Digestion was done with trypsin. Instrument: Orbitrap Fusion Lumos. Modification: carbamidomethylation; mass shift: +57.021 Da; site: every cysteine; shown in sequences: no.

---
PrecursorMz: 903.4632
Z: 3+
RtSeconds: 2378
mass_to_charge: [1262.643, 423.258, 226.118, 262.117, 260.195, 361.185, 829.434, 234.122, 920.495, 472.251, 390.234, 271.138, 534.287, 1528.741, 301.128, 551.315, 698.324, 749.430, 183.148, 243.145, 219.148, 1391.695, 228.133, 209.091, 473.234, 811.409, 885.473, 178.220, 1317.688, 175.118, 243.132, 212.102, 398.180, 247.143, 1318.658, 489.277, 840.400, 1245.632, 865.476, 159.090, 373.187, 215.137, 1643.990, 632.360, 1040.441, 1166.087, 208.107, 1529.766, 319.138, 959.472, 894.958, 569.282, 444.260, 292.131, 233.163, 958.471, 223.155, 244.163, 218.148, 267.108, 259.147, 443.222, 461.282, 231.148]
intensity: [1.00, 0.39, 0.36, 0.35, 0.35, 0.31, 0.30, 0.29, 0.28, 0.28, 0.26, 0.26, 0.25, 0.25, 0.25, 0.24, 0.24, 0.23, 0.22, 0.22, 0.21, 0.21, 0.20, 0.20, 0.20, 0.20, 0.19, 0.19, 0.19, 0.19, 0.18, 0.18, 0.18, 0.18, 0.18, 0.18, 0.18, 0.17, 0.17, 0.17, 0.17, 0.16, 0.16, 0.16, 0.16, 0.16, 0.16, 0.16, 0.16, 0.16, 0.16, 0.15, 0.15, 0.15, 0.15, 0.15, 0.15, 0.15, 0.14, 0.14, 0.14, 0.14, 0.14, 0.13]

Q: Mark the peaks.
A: y2 +LK = 260.20; y3 +Y = 423.26; y4 +Q = 551.32; y7 +NTV = 865.48; y10 +PNW = 1262.64; y11 +E = 1391.70; y12 +H = 1528.74; y14++ +FL = 894.96; b2 +KN = 243.15; b4 +FV = 489.28; b6 +FI = 749.43; b8 +GN = 920.50; b9++ +F = 534.29; b11 +LH = 1317.69; b14++ +EPN = 829.43; y10-NH3 = 1245.63; b2-NH3 = 226.12; b3-NH3 = 373.19; b4-NH3 = 472.25; a4 = 461.28; internal-PN = 212.10; internal-FV-CO = 219.15; internal-VQ = 228.13; internal-NF-CO = 234.12; internal-FV = 247.14; internal-NF = 262.12; internal-HE = 267.11; internal-NW = 301.13; internal-GNF = 319.14; internal-NFV = 361.19; internal-PNW = 398.18; internal-NTVQ = 443.22; immonium W = 159.09

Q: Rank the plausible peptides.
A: KNFVFIGNFLHEPNWNTVQYLK, 0.99

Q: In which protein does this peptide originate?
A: Alpha-glycosyltransferase-like protein Glycosyltransferase family 4 (Fjoh_1550, A5FJN5), residues 203 to 224.